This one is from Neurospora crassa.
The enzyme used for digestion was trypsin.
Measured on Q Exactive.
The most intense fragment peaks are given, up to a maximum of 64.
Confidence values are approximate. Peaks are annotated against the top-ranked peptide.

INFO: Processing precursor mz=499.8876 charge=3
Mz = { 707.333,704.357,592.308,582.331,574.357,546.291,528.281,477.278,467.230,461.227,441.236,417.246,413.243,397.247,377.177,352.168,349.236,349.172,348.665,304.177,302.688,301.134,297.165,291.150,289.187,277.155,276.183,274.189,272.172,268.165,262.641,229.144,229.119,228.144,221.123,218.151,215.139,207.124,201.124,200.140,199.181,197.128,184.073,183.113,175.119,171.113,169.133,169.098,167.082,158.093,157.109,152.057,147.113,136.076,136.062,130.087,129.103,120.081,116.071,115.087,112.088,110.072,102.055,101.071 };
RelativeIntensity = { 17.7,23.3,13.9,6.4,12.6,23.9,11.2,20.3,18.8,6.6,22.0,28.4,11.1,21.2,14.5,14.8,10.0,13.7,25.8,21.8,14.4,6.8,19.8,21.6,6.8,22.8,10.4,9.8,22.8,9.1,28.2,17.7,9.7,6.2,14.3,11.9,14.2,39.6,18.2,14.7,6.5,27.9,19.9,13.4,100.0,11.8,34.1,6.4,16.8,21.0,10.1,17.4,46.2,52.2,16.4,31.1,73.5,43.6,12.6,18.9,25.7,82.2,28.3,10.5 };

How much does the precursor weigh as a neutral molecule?
Take the m/z, subtract 1.00728, multiply what remains by 3, and you get 1496.641 Da.

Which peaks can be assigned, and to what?
y_1: 175.119
y_3: 417.246
y_4: 546.291
y_6: 704.357
b_2: 304.177
b_3: 441.236
b_3^2+: 221.123
y_1-H2O: 157.109
y_1-NH3: 158.093
y_4-H2O: 528.281
b_4-H3PO4^2+: 262.641
b_5-H3PO4^2+: 291.150
b_6-H3PO4^2+: 348.665
b_7-H3PO4^2+: 377.177
a_2: 276.183
a_3: 413.243
p-H3PO4^3+: 467.230
immonium E: 102.055
immonium H: 110.072
immonium R-NH3: 112.088
immonium F: 120.081

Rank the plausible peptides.
- RFHT[Phospho]GDGTEIER, secure

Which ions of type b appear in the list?
b2 and b3.

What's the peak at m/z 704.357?
m/z 704.357: y_6, the last 6 residues (GTEIER), charge 1+.

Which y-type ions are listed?
y1, y3, y4 and y6.